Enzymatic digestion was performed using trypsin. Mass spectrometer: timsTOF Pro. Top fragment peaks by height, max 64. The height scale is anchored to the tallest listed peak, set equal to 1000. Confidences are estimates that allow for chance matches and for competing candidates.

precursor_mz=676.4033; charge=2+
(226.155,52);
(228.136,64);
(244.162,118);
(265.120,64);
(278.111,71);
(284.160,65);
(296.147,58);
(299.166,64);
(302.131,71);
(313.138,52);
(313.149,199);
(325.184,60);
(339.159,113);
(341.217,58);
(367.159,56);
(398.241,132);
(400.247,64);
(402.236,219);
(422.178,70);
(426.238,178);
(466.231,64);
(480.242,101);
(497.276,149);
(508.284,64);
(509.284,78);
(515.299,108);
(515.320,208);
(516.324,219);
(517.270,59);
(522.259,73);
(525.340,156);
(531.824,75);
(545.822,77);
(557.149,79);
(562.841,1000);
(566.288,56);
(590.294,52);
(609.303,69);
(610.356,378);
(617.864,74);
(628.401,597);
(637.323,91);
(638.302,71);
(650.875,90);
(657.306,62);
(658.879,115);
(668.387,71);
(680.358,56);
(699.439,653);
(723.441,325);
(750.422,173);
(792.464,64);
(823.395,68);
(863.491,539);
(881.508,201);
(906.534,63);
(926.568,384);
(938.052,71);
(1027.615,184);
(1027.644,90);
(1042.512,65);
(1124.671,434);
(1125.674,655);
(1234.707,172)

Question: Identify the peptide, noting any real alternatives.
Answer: VQPTNLALLSAPK
Certainty: 0.99
Alternative assignments: -

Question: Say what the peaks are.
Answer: 226.155 [y2-H2O], 228.136 [b2], 244.162 [y2], 313.149 [internal PTN], 325.184 [b3], 341.217 [y7-H2O²⁺], 398.241 [a4], 402.236 [y4], 426.238 [b4], 497.276 [internal PTNLA], 515.320 [y5], 522.259 [b5-H2O], 562.841 [y11²⁺], 610.356 [internal PTNLAL], 617.864 [y12-H2O²⁺], 628.401 [y6], 699.439 [y7], 926.568 [y9], 1027.615 [y10], 1124.671 [y11], 1234.707 [y12-H2O]